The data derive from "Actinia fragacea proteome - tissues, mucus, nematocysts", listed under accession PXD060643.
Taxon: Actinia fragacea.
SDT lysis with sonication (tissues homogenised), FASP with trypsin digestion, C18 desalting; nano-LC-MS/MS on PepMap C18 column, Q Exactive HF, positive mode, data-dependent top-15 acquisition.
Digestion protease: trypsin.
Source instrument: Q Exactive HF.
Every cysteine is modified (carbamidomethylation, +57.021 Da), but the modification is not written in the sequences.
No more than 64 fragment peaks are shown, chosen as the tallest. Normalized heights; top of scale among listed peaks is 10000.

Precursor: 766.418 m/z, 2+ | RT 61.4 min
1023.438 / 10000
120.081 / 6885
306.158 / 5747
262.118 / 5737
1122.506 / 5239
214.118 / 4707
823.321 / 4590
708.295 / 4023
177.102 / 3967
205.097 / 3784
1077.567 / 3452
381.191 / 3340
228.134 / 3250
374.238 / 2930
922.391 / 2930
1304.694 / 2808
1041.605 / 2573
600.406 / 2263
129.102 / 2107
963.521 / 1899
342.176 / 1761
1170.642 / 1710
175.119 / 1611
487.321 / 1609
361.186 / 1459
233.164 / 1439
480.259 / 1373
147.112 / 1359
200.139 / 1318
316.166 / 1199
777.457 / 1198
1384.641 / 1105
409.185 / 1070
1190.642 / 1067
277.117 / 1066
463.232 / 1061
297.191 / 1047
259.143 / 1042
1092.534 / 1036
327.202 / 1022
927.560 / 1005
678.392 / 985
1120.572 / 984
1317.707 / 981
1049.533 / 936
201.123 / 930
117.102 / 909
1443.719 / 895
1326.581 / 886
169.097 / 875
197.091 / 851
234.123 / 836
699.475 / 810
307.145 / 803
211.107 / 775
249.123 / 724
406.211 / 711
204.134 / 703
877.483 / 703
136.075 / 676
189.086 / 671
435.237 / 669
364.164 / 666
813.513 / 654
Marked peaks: 175.119 y(1) +R; 678.392 y(5); 777.457 y(6) +V; 963.521 y(8) +GE; 1077.567 y(9) +N; 1190.642 y(10) +L; 1304.694 y(11) +N; 228.134 b(2) +VQ; 342.176 b(3) +N; 211.107 b(2)-NH3; 200.139 a(2); 136.075 immonium Y
Top hit: VQNLNGEVLNYLR [high, 95%]
Formula: C67H110N20O21
Calculated mass: 1530.8154 Da
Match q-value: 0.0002
From protein: WASH complex subunit 5-like (LOC116289311, A0A6P8HA80)
Protein positions: 334-346
Measured neutral mass: 1530.821 Da
Probably co-isolated: VNFENNNVLLGGLK/2 at m/z 765.92, with 147.112 y(1); 214.118 b(2); 361.186 b(3); 374.238 y(4); 487.321 y(5); 600.406 y(6); 699.475 y(7); 813.513 y(8); 927.560 y(9); 1041.605 y(10); 1170.642 y(11); 1317.707 y(12)